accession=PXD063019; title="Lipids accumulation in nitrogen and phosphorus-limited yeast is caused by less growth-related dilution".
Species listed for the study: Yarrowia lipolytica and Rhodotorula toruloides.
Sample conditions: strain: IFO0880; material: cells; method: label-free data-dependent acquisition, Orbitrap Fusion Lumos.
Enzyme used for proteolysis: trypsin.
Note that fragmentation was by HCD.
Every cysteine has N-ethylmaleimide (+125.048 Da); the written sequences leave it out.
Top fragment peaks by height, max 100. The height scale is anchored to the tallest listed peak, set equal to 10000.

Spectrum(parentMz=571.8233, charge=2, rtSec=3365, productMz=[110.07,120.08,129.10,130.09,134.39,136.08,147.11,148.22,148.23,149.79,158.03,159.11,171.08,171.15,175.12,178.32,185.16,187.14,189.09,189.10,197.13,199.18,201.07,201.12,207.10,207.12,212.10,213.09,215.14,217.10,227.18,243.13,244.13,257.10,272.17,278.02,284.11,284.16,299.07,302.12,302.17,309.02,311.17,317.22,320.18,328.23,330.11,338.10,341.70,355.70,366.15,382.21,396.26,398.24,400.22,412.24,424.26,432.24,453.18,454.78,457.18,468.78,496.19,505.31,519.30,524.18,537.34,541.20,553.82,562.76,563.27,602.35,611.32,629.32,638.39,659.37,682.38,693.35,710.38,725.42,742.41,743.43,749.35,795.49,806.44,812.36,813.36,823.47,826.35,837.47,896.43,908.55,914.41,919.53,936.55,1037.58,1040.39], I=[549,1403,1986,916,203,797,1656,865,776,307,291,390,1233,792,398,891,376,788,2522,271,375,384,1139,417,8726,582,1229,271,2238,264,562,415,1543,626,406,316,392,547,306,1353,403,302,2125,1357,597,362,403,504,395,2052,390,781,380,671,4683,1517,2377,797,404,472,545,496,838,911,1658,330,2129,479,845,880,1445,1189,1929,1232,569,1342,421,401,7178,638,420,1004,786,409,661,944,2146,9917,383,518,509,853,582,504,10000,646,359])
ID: KDGVPNVLITS
Reliability: 0.99
Also possible: none
PTMs: none | Elemental formula: C50H87N13O17 | Bond coverage: 7 of 10 | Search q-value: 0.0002 | Measured neutral mass: 1141.632 Da | Cleavage: one end was not made by the enzyme | Residues whose order the peaks leave open: K1-D2, G3-V4, P5-N6
Peak annotations: 207.10 [y2]; 320.18 [y3]; 743.43 [y7]; 244.13 [b2]; 400.22 [b4]; 611.32 [b6]; 710.38 [b7]; 355.70 [b7++]; 823.47 [b8]; 412.24 [b8++]; 936.55 [b9]; 468.78 [b9++]; 519.30 [b10++]; 189.09 [y2-H2O]; 302.17 [y3-H2O]; 725.42 [y7-H2O]; 382.21 [b4-H2O]; 806.44 [b8-NH3]; 919.53 [b9-NH3]; 908.55 [a9]; 187.14 [IT-CO internal]; 197.13 [VP internal]; 199.18 [LI-CO internal]; 212.10 [PN internal]; 215.14 [IT internal]; 227.18 [LI internal]; 311.17 [VPN internal]; 328.23 [LIT internal]; 424.26 [PNVL internal]; 537.34 [PNVLI internal]; 638.39 [PNVLIT internal]